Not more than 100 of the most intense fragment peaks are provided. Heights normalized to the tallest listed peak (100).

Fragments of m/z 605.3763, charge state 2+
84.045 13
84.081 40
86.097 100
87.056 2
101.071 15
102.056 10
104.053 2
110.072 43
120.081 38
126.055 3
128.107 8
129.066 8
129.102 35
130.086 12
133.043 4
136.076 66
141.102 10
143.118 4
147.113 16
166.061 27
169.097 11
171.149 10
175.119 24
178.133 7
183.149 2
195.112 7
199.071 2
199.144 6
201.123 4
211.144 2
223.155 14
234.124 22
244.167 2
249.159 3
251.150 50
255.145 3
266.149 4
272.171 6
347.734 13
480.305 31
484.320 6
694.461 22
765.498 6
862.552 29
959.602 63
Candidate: LHPPAPLLVPR
Assignment confidence: firm
Chemical formula: C58H96N16O12 | Error: -1.1 ppm | Bonds covered: 7 of 10 | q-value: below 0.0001 | Measured neutral mass: 1208.738 Da | Stretches of unproven order: L1-H2, P6-L7, L8-V9
Annotated peaks: {"86.097": "immonium L/I", "110.072": "immonium H", "141.102": "internal PA-CO", "169.097": "internal PA", "175.119": "y1", "183.149": "internal PL-CO", "195.112": "internal PP", "211.144": "internal PL", "223.155": "a2", "251.150": "b2", "255.145": "y2-NH3", "266.149": "internal PPA", "272.171": "y2", "347.734": "y6++", "480.305": "y9++", "484.320": "y4", "694.461": "y6", "765.498": "y7", "862.552": "y8", "959.602": "y9"}

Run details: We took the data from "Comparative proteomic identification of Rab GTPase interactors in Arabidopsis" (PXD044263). The material is from Arabidopsis thaliana. Experimental condition: strain: Col-0; material: roots; treatment: naphthyl acetic acid; dose: 5 µM; time: 3 days after treatment (17 days growth); medium: 0.3x Murashige and Skoog, 1% sucrose, liquid; extract: anti-GFP co-immunoprecipitation of crosslinked microsomes. Proteins were cut into peptides with trypsin. Analysis was carried out on Q Exactive.